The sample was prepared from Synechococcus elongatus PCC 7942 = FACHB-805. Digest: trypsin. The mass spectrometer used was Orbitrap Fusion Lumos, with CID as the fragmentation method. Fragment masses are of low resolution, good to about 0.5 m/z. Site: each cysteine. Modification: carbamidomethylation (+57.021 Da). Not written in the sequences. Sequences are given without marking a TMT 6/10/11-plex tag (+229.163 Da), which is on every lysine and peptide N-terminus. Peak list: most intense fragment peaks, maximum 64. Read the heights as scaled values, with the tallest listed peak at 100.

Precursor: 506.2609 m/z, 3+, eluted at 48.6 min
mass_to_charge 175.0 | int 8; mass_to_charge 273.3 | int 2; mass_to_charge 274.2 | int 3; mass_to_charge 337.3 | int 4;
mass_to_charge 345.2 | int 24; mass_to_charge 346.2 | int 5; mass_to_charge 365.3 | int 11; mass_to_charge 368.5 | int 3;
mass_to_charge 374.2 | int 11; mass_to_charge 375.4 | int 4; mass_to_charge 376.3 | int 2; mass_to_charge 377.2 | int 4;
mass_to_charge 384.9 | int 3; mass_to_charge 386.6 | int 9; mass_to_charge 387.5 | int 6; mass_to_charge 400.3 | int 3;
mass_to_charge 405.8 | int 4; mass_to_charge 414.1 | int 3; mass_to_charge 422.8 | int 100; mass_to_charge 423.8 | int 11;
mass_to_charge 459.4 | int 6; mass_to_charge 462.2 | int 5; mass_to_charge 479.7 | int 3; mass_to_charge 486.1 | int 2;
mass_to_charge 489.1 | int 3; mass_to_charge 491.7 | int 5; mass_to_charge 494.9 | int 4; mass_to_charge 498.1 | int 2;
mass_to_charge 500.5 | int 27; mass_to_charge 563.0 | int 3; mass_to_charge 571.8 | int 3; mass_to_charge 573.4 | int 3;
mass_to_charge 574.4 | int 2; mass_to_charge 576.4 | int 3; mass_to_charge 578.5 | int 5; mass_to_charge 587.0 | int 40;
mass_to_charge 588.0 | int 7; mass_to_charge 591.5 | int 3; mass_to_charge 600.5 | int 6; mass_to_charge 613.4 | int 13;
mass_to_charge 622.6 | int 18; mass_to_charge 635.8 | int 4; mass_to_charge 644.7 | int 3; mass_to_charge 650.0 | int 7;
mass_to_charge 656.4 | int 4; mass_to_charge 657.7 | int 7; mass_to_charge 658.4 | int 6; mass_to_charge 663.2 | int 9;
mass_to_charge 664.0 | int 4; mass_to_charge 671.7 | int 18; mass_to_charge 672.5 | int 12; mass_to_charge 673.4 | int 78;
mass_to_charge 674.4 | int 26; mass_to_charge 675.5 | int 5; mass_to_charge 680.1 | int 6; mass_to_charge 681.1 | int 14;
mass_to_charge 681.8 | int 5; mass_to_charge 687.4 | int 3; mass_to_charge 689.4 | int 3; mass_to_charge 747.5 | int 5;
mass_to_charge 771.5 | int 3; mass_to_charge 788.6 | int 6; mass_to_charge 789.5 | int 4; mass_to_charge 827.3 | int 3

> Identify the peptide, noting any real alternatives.
DNNRDPNSTVR (99%)

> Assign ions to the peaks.
175.0 is y(1) | 274.2 is y(2) | 337.3 is y(6)^2 | 345.2 is b(1) | 365.3 is b(4)^2 | 422.8 is b(5)^2 | 459.4 is b(2) | 500.5 is precursor-H2O^3 | 573.4 is b(3) | 576.4 is y(5) | 587.0 is y(10)^2 | 613.4 is b(9)-H2O^2 | 622.6 is b(9)^2 | 671.7 is b(10)^2 | 673.4 is y(6) | 674.4 is y(6) M+1 | 788.6 is y(7) | 789.5 is y(7) M+1

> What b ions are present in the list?
b1, b2, b3, b4, b5, b9 and b10.

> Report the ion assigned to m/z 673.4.
m/z 673.4 corresponds to y(6), i.e. the last 6 residues (PNSTVR), charge 1+.

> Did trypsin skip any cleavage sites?
1 in total, after R4.

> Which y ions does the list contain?
y1, y2, y5, y6, y7 and y10.